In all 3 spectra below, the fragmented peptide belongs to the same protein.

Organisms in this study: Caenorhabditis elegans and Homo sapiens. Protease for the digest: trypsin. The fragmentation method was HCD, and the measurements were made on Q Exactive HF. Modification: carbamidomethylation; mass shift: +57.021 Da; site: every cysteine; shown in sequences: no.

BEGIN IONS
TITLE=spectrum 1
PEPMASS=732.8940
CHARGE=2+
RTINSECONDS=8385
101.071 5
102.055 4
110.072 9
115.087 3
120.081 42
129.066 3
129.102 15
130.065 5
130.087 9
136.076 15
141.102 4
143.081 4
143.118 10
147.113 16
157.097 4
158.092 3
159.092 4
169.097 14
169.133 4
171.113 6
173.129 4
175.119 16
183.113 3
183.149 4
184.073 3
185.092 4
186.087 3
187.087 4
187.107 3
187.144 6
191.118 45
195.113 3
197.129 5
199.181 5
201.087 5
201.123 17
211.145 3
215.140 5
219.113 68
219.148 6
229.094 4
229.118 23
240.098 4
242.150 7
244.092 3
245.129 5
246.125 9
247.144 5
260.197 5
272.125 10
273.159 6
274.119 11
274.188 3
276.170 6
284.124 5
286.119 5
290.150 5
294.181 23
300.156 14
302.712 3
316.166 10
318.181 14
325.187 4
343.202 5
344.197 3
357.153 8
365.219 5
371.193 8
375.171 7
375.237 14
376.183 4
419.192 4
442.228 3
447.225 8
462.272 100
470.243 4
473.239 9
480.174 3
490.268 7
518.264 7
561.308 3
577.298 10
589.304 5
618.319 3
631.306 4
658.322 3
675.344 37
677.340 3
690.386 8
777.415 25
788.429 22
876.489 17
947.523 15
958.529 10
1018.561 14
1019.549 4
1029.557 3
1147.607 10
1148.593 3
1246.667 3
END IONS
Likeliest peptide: AFVEAAVSLDPAFK, probability 99%
Peak annotations: {"102.055": "immonium E", "115.087": "int AA-CO", "120.081": "immonium F", "129.102": "y(1)-H2O+", "130.087": "y(1)-NH3+", "141.102": "int PA-CO", "143.081": "int AA", "143.118": "int AV-CO", "147.113": "y(1)+", "169.097": "int PA", "171.113": "int AV", "173.129": "int SL-CO", "183.113": "int SL-H2O", "187.107": "int VS", "191.118": "a(2)+", "201.087": "int EA", "201.123": "int SL", "219.113": "b(2)+", "219.148": "int FV-CO", "229.118": "int VE", "242.150": "int AAV", "247.144": "int FV", "272.125": "int EAA", "276.170": "y(2)-H2O+", "284.124": "int DPA", "294.181": "y(2)+", "300.156": "int VEA", "316.166": "int PAF", "318.181": "b(3)+", "365.219": "y(3)+", "371.193": "int VEAA", "447.225": "b(4)+", "462.272": "y(4)+", "490.268": "a(5)+", "518.264": "b(5)+", "561.308": "a(6)+", "577.298": "y(5)+", "589.304": "b(6)+", "690.386": "y(6)+", "777.415": "y(7)+", "876.489": "y(8)+", "947.523": "y(9)+", "1018.561": "y(10)+", "1147.607": "y(11)+", "1246.667": "y(12)+"}

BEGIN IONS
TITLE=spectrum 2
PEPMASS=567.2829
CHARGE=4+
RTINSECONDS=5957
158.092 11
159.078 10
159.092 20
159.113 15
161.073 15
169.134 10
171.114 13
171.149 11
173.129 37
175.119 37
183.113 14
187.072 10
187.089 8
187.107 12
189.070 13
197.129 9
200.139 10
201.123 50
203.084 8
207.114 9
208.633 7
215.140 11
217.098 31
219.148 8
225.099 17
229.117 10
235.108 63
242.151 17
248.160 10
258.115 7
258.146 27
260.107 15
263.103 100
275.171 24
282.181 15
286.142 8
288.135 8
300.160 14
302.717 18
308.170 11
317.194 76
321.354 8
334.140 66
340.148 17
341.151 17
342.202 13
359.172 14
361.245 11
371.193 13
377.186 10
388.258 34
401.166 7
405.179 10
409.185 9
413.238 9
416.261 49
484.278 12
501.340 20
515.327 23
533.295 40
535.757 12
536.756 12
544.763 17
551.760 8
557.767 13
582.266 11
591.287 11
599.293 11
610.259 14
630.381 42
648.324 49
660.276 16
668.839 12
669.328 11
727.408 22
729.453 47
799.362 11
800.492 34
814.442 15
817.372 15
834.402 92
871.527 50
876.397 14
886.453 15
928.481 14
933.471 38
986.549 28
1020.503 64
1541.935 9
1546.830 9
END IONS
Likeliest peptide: GMAVHSFSIGVDHNSPDVVAAR, probability 99%
Peak annotations: {"158.092": "y(1)-NH3+", "161.073": "a(2)+", "175.119": "y(1)+", "189.070": "b(2)+", "208.633": "y(4)++", "260.107": "b(3)+", "317.194": "y(3)+", "359.172": "b(4)+", "409.185": "b(8)++", "416.261": "y(4)+", "515.327": "y(5)+", "582.266": "y(11)-NH3++", "668.839": "y(13)++", "727.408": "y(7)+", "799.362": "b(8)-H2O+", "814.442": "y(8)+", "817.372": "b(8)+", "876.397": "b(17)++", "928.481": "y(9)+"}
Apparently also in the isolation window: FDAAVEIIQK (2+, m/z 567.31): b(2)+ 263.103, y(2)+ 275.171, b(3)+ 334.140, y(3)+ 388.258, b(4)+ 405.179, y(4)+ 501.340, y(5)+ 630.381, y(6)+ 729.453, y(7)+ 800.492, y(8)+ 871.527, y(9)+ 986.549

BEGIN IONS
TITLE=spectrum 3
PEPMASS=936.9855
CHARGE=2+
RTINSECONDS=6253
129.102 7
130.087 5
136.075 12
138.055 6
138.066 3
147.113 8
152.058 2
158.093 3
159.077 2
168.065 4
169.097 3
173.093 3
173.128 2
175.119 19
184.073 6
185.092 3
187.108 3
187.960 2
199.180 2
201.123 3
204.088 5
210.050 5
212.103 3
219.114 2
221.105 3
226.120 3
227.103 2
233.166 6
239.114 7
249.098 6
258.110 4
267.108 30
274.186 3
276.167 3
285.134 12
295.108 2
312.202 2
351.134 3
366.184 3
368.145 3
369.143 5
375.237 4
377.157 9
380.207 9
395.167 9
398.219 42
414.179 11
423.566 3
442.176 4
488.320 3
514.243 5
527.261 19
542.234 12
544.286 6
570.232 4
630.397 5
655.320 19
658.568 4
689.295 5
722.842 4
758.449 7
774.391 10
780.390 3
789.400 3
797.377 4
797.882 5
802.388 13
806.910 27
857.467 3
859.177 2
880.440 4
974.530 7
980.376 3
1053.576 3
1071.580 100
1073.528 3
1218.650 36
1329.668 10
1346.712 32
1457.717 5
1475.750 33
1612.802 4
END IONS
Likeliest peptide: IFHEQFPSEQAALTVR, probability 99%
Peak annotations: {"158.093": "y(1)-NH3+", "173.128": "int TV-CO", "175.119": "y(1)+", "185.092": "int PS", "201.123": "int TV", "233.166": "a(2)+", "239.114": "int HE-CO", "249.098": "int HE-H2O", "258.110": "int EQ", "267.108": "int HE", "274.186": "y(2)+", "285.134": "int FH", "375.237": "y(3)+", "377.157": "int HEQ-H2O", "380.207": "b(3)-H2O+", "395.167": "int HEQ", "398.219": "b(3)+", "414.179": "int FHE", "488.320": "y(4)+", "527.261": "b(4)+", "542.234": "int FHEQ", "630.397": "y(6)+", "655.320": "b(5)+", "758.449": "y(7)+", "774.391": "a(6)+", "802.388": "b(6)+", "806.910": "y(14)++", "880.440": "y(15)++", "974.530": "y(9)+", "1053.576": "y(10)-H2O+", "1071.580": "y(10)+", "1218.650": "y(11)+", "1329.668": "y(12)-NH3+", "1346.712": "y(12)+", "1475.750": "y(13)+", "1612.802": "y(14)+"}

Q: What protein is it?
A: Asparagine synthetase [glutamine-hydrolyzing] (asns-2, Q21463, Caenorhabditis elegans).

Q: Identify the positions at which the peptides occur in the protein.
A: GMAVHSFSIGVDHNSPDVVAAR (257-278), AFVEAAVSLDPAFK (401-414), IFHEQFPSEQAALTVR (502-517).

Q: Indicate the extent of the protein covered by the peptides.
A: That is 52 of 567 residues, so 9%.